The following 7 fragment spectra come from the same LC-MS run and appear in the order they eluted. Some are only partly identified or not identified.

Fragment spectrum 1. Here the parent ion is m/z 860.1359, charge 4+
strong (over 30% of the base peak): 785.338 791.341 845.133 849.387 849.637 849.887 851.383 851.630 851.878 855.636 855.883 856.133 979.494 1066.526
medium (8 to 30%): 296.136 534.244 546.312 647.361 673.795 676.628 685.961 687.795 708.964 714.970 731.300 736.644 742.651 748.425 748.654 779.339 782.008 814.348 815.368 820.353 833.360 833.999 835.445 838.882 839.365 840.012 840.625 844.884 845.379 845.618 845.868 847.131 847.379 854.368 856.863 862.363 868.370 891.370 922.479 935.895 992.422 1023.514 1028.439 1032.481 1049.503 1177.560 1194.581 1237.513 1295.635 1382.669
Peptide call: HGTTHGQTGDTSGHSQSGHGQSTQ[+0.9840]SGSSTTGRRR picked at isotope +1
Match confidence: weak
Competing matches: HGTTHGQTGDTSGHSQSGHGQSTQSGSSTTGRRR picked at isotope +2 (very weak); HGTTHGQTGDTSGHSQSGHGQ[+0.9840]STQSGSSTTGRRR picked at isotope +1 (very weak)
Observed mass: 3436.514 Da (M+1 peak)
Interpreted peaks (top candidate): {"296.136": "b3", "534.244": "b5", "685.961": "b21 3+", "687.795": "b14 2+", "714.970": "b22 3+", "748.654": "b23 3+", "855.636": "precursor-NH3 4+", "855.883": "precursor-NH3 4+ 13C", "856.133": "precursor-NH3 4+ 13C2", "935.895": "b19 2+", "992.422": "b10", "1028.439": "b21 2+", "1237.513": "b13"}

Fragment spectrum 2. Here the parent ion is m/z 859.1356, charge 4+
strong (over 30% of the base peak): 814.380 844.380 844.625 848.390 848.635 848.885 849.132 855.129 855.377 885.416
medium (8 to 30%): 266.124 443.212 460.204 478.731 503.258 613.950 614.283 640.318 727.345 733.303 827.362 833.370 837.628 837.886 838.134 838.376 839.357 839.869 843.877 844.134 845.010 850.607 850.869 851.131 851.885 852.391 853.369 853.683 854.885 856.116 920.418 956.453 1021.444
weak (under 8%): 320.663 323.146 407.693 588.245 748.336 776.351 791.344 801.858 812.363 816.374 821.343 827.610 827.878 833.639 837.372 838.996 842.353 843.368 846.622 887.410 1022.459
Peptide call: AGHGHSADSSRQSGTRHTQTSSGGQ[+0.9840]AASSHEQAR picked at isotope +1
Match confidence: very weak
Competing matches: AGHGHSADSSRQSGTRHTQTSSGGQAASSHEQAR picked at isotope +2 (very weak); AGHGHSADSSRQSGTRHTQ[+0.9840]TSSGGQAASSHEQAR picked at isotope +1 (very weak); AGHGHSADSSRQ[+0.9840]SGTRHTQTSSGGQAASSHEQAR picked at isotope +1 (very weak)
Protein: Filaggrin (FLG, P20930)
Taxon: Homo sapiens
Observed mass: 3432.513 Da (M+1 peak)
Interpreted peaks (top candidate): {"266.124": "b3", "320.663": "y5 2+", "323.146": "b4", "407.693": "y7 2+", "443.212": "y8 2+", "460.204": "b5", "478.731": "y9 2+", "503.258": "y4", "614.283": "y18 3+", "640.318": "y5", "727.345": "y6", "733.303": "b8", "801.858": "y16 2+", "814.380": "y7", "843.877": "y17-NH3 2+", "844.380": "y17-NH3 2+ 13C", "885.416": "y8", "956.453": "y9"}

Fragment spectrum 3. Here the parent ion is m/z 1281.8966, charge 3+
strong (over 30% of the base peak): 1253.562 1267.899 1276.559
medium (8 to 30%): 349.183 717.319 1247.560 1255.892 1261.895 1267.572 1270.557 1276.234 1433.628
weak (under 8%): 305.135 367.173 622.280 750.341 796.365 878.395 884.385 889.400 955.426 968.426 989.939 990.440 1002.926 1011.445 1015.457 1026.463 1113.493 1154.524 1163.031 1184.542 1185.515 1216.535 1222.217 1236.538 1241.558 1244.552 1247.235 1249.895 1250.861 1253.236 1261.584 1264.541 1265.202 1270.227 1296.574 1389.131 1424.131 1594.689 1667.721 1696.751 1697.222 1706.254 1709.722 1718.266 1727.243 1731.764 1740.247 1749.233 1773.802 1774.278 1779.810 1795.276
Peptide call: HTQTSSGGQAASSHEQARSSAGERHGSHHQQSADSSR picked at isotope +2
Match confidence: moderate
Competing matches: HTQTSSGGQAASSHEQ[+0.9840]ARSSAGERHGSHHQQSADSSR picked at isotope +1 (very weak)
Protein: Filaggrin (FLG, P20930)
Taxon: Homo sapiens
Observed mass: 3842.668 Da (M+2 peak)
Interpreted peaks (top candidate): {"349.183": "y3", "367.173": "b3", "622.280": "y6", "717.319": "y13 2+", "750.341": "y7", "878.395": "y8", "884.385": "b9", "955.426": "b10", "989.939": "b20-NH3 2+", "990.440": "b20-NH3 2+ 13C", "1015.457": "y9", "1026.463": "b11", "1113.493": "b12", "1244.552": "y23-NH3 2+", "1296.574": "y12", "1433.628": "y13", "1594.689": "b16"}

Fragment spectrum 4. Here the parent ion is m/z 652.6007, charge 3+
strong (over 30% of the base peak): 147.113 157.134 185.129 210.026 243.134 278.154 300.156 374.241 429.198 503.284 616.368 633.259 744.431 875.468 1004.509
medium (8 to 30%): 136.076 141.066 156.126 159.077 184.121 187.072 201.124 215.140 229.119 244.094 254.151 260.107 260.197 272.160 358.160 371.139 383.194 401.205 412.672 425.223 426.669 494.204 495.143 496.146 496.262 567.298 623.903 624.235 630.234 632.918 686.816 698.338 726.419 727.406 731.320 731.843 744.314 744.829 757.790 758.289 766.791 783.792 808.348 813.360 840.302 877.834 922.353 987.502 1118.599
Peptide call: LAEQAERYEDMAAFMK with an iron(III) ion in place of three protons (+52.911 Da) (unlocalised)
Match confidence: strong
Protein: 14-3-3 protein sigma (SFN, P31947)
Taxon: Homo sapiens
Observed mass: 1954.780 Da
Interpreted peaks: {"136.076": "imm Y", "147.113": "y1", "157.134": "a2", "185.129": "b2", "278.154": "y2", "425.223": "y3", "495.143": "b4", "496.262": "y4", "567.298": "y5", "698.338": "y6", "813.360": "y7"}

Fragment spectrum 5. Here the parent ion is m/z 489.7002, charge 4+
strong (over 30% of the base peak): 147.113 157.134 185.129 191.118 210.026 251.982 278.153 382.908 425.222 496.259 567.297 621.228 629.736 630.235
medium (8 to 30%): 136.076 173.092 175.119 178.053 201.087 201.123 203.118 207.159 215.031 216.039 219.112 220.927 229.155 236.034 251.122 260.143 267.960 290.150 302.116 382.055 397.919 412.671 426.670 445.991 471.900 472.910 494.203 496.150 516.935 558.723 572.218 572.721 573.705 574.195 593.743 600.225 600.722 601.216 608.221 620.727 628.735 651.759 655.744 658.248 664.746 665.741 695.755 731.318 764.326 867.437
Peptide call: LAEQAERYEDMAAFMK plus an iron(III) ion in place of three protons (+52.911 Da), site not determined
Match confidence: strong
Protein: 14-3-3 protein sigma (SFN, P31947)
Taxon: Homo sapiens
Observed mass: 1954.772 Da
Interpreted peaks: {"136.076": "imm Y", "147.113": "y1", "157.134": "a2", "173.092": "AE-CO internal", "185.129": "b2", "191.118": "AF-CO internal", "201.087": "AE internal", "219.112": "AF internal", "260.143": "y2-H2O", "278.153": "y2", "290.150": "AAF internal", "382.055": "AE[+52.9115]Q internal", "425.222": "y3", "496.259": "y4", "567.297": "y5", "572.218": "b9 2+", "572.721": "b9 2+ 13C", "620.727": "b10-H2O 2+", "629.736": "b10 2+", "630.235": "b10 2+ 13C"}

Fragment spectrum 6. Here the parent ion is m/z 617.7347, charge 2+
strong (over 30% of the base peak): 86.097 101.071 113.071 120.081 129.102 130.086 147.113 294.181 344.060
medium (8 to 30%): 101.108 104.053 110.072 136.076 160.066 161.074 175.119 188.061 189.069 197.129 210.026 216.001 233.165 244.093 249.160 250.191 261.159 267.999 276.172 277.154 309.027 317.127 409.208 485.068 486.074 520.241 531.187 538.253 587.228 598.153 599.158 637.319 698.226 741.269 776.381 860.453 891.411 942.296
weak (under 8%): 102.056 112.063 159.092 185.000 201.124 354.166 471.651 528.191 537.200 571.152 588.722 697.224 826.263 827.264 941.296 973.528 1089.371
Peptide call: GMQDLVEDFK with an iron(III) ion in place of three protons (+52.911 Da) (unlocalised)
Match confidence: strong
Protein: Keratin, type II cytoskeletal 6A (KRT6A, P02538)
Taxon: Homo sapiens
Observed mass: 1233.455 Da
Interpreted peaks: {"86.097": "imm L/I", "101.071": "imm Q", "101.108": "imm K", "102.056": "imm E", "104.053": "imm M", "120.081": "imm F", "129.102": "y1-H2O", "130.086": "y1-NH3", "147.113": "y1", "161.074": "a2", "189.069": "b2", "276.172": "y2-H2O", "277.154": "y2-NH3", "294.181": "y2", "317.127": "b3", "409.208": "y3", "485.068": "b4", "520.241": "y4-H2O", "538.253": "y4", "598.153": "b5", "637.319": "y5", "697.224": "b6", "826.263": "b7", "941.296": "b8"}

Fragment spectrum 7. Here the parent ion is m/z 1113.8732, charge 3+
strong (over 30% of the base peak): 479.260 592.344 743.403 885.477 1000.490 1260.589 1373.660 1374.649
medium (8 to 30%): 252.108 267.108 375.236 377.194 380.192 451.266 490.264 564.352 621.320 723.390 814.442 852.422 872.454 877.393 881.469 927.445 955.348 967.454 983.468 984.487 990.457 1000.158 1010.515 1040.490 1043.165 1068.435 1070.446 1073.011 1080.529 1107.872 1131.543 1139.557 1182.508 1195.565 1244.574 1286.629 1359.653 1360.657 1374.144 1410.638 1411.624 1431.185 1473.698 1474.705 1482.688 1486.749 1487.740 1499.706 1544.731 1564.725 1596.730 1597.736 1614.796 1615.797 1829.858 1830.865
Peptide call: VIEHIMEDLDTN[+0.9840]ADKQLSFEEFIMLMAR
Match confidence: moderate
Competing matches: VIEHIMEDLDTNADKQ[+0.9840]LSFEEFIMLMAR (very weak)
Protein: Protein S100-A9 (S100A9, P06702)
Taxon: Homo sapiens
Observed mass: 3338.598 Da
Interpreted peaks (top candidate): {"267.108": "EH internal", "377.194": "y3", "380.192": "IEH internal", "451.266": "a4", "479.260": "b4", "564.352": "a5", "592.344": "b5", "621.320": "y5", "723.390": "b6", "852.422": "b7", "881.469": "y7", "927.445": "b16 2+", "967.454": "b8", "1010.515": "y8", "1073.011": "y18 2+", "1080.529": "b9", "1107.872": "precursor-H2O 3+", "1139.557": "y9", "1195.565": "b10", "1244.574": "y21 2+", "1286.629": "y10", "1373.660": "y11", "1374.649": "y23 2+", "1411.624": "b12", "1431.185": "y24 2+", "1473.698": "b25-NH3 2+", "1482.688": "b13", "1486.749": "y12", "1487.740": "y12 13C", "1499.706": "y25 2+", "1597.736": "b14", "1614.796": "y13", "1615.797": "y13 13C"}

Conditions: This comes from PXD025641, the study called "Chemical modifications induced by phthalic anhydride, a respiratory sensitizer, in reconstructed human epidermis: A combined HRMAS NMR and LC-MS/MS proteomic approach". organism=Homo sapiens. The study examines how the respiratory sensitizer phthalic anhydride chemically modifies proteins in a reconstructed human epidermis model. Epidermis samples topically exposed to 13C-labelled phthalic anhydride were analysed by shotgun proteomics to find haptenated residues, alongside a control sample. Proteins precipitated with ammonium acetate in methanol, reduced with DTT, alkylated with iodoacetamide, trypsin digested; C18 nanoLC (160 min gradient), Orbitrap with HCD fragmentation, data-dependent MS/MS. The digest was prepared with trypsin. The spectra were recorded on Q Exactive HF.